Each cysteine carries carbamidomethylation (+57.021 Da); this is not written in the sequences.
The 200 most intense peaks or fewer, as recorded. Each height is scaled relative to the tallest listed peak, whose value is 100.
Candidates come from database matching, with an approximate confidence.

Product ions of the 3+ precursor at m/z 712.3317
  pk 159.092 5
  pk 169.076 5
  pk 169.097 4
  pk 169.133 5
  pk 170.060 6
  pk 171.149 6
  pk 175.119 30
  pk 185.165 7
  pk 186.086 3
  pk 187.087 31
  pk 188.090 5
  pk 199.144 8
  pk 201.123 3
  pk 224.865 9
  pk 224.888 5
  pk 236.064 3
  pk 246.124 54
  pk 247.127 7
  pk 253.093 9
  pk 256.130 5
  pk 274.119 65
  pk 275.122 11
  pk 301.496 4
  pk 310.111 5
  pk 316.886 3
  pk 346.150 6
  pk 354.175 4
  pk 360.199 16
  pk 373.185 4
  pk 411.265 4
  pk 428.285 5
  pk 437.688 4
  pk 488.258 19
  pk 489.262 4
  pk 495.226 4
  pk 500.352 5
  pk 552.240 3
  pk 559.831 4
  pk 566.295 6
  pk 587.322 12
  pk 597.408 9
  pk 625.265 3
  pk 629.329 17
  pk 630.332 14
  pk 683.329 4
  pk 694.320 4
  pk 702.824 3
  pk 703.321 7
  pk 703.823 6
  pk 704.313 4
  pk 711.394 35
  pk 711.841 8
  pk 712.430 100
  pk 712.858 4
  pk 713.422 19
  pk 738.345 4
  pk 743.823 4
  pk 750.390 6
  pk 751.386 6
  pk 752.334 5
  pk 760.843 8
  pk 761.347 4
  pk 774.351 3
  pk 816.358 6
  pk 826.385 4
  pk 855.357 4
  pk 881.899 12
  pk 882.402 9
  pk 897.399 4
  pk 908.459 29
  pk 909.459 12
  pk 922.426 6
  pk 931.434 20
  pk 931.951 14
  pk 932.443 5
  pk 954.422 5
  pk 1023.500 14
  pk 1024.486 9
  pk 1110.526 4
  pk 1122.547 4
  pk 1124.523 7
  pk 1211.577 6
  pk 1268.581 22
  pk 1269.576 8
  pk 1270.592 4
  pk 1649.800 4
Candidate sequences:
* SWVIEDHGSTN[Deamidated]GTYVQGQR (99%)
Modified residues: deamidation on N11
Precursor error: +0.8 ppm
Share of listed intensity explained: 50%
Backbone bonds with an ion: 15 of 18
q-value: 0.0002
Protein match: FHA domain-containing protein (OGH68_07845, A0ABY6I339)
Protein positions: 55-73
Identified fragments: b2 274.119, a2 246.124, y1 175.119, y8 908.459, y12 1268.581, y17 2+ 931.434, y4 488.258, y3 360.199, y9 1023.500, y16 2+ 881.899, y5 587.322, y8 isotope 909.459, b2 isotope 275.122, y16 2+ isotope 882.402, DH internal 253.093, y18 2+ 1024.486, y12 isotope 1269.576, y14 2+ 760.843, a2 isotope 247.127, y10 1124.523, y13 2+ 703.321, y6 750.390, y11 1211.577, y6 isotope 751.386, y13 2+ isotope 703.823, y17-H2O 2+ 922.426, y15-H2O 2+ 816.358, imm(W) 159.092, y14-NH3 2+ 752.334, y4 isotope 489.262, y14 2+ isotope 761.347, b3 373.185, y13-H2O 2+ 694.320, QG internal 186.086

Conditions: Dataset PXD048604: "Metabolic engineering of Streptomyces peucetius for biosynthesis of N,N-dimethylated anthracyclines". Taxon: Streptomyces peucetius subsp. caesius. The protease used was trypsin. Fragmentation was carried out by HCD, with Q Exactive HF as the instrument.